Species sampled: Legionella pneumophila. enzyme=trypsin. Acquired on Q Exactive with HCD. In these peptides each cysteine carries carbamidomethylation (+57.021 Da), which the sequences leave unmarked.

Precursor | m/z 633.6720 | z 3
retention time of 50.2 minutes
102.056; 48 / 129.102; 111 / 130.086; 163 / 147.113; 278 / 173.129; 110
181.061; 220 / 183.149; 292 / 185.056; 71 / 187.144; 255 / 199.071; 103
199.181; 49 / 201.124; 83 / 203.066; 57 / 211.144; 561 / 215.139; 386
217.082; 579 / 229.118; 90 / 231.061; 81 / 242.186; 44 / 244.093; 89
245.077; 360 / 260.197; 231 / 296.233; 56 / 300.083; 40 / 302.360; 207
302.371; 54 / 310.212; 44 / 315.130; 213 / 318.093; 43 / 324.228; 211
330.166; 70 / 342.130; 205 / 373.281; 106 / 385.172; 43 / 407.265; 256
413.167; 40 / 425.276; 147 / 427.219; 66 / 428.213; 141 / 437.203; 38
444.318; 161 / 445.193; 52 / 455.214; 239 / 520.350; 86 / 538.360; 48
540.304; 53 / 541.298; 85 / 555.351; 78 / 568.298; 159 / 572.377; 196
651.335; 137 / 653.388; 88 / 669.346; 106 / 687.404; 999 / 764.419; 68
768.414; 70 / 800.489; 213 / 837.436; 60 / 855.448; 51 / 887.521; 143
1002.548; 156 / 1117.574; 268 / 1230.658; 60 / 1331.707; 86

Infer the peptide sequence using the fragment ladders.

The precursor ion at m/z 633.6720 carries charge 3+, so its neutral mass is 1897.994 Da.

Series: y; read from: C-terminus; start: water plus a proton (19.018):
y1 147.113: +128.095 = K
y2 260.197: +113.084 = L/I
y3 373.281: +113.084 = L/I
y4 444.318: +71.037 = A
y5 572.377: +128.059 = Q
y6 687.404: +115.027 = D
y7 800.489: +113.085 = L/I
y8 887.521: +87.032 = S
y9 1002.548: +115.027 = D
y10 1117.574: +115.026 = D
y11 1230.658: +113.084 = L/I
y12 1331.707: +101.049 = T
Between the last y ion and the whole peptide (MH+): 567.29 = a gap that this step does not resolve

Here is the b series, read from the N-terminus and starting from a proton (1.007):
b2 245.077: +244.070 = a gap that may be D + E, or M(+15.99) + P (this step gives no order)
b3 342.130: +97.053 = P
b4 455.214: +113.084 = L/I
b5 568.298: +113.084 = L/I
b6 669.346: +101.048 = T

Result: [244.070 Da]PLLTLDDSLDQALLK, incomplete where a mass is shown. L = Leu or Ile.

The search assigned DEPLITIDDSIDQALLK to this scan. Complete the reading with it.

- DE: calculated 244.070, observed 244.070
The whole peptide comes to 1897.988 Da, against 1897.994 measured.

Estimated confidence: 99%
Fragment annotation:
ion	m/z
imm. E	102.056
y1-H2O+	129.102
y1-NH3+	130.086
y1+	147.113
SI-CO internal	173.129
PL-CO internal	183.149
DS-H2O internal	185.056
y3++	187.144
SI internal	201.124
DS internal	203.066
PL internal	211.144
IT internal	215.139
a2+	217.082
ID internal	229.118
DD internal	231.061
y2-H2O+	242.186
DQ internal	244.093
b2+	245.077
y2+	260.197
DDS-H2O internal	300.083
DQA internal	315.130
DDS internal	318.093
PLI internal	324.228
TID internal	330.166
b3+	342.130
y3+	373.281
PLIT internal	425.276
a4+	427.219
IDQA internal	428.213
b4-H2O+	437.203
y4+	444.318
TIDD internal	445.193
b4+	455.214
PLITI internal	538.360
a5+	540.304
y5-NH3+	555.351
b5+	568.298
y5+	572.377
b6-H2O+	651.335
PLITID internal	653.388
b6+	669.346
y6+	687.404
b7-H2O+	764.419
y7+	800.489
y8+	887.521
y9+	1002.548
y10+	1117.574
y11+	1230.658
y12+	1331.707